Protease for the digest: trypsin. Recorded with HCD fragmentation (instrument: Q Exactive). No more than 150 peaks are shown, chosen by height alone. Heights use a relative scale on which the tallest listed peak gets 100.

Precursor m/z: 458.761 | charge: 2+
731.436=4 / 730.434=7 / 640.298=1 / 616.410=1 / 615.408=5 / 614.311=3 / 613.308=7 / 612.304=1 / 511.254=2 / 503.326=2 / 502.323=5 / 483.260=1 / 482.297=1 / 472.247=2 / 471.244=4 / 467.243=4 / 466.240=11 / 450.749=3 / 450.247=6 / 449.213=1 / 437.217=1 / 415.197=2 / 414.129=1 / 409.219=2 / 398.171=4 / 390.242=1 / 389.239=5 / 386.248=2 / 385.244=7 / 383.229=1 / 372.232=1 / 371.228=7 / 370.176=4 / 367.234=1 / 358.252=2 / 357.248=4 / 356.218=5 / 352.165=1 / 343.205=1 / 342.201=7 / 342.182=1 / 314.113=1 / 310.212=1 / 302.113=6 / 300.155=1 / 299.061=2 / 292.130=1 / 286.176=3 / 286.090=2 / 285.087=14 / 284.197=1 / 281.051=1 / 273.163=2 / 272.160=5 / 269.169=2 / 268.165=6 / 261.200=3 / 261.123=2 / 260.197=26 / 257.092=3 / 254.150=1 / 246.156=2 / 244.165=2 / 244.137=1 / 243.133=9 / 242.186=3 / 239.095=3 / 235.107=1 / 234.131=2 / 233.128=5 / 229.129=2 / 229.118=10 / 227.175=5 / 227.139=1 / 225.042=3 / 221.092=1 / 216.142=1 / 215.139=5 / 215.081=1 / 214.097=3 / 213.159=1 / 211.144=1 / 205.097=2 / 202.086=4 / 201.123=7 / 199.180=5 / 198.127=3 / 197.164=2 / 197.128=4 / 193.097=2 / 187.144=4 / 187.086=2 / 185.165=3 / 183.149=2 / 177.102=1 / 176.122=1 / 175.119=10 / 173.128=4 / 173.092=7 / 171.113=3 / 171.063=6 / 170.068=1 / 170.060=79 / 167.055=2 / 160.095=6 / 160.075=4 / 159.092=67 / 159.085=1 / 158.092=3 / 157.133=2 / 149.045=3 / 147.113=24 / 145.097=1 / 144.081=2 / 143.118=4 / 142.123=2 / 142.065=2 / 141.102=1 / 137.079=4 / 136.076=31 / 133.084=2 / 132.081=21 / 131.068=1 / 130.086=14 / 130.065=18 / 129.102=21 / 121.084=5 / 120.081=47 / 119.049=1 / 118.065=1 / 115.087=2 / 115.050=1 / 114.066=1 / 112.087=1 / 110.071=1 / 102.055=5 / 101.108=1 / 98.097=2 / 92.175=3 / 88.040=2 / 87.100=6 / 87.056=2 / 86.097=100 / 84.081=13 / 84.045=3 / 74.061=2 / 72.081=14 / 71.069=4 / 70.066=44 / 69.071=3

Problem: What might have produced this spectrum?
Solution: WDLLELK
Match confidence: 99%

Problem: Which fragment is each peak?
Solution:
84.045 → imm E-H2O
84.081 → imm K-NH3
86.097 → imm L/I
87.100 → imm L/I isotope
88.040 → imm D
101.108 → imm K
102.055 → imm E
129.102 → y1-H2O
130.086 → y1-NH3
147.113 → y1
159.092 → imm W
160.095 → imm W isotope
242.186 → y2-H2O
260.197 → y2
261.200 → y2 isotope
302.113 → b2
342.201 → DLL internal
343.205 → DLL internal isotope
356.218 → LLE internal
371.228 → y3-H2O
372.232 → y3-H2O isotope
389.239 → y3
390.242 → y3 isotope
415.197 → b3
450.247 → precursor-NH3++
450.749 → precursor-NH3++ isotope
471.244 → DLLE internal
472.247 → DLLE internal isotope
502.323 → y4
503.326 → y4 isotope
615.408 → y5
616.410 → y5 isotope
730.434 → y6
731.436 → y6 isotope
Another precursor seems to contribute: ITAVIPYFGYAR, 3+, precursor 457.59. Ions: y1 175.119, b2 215.139, y2 246.156, b3 286.176, b4 385.244, y3 409.219, y4 466.240, y5 613.308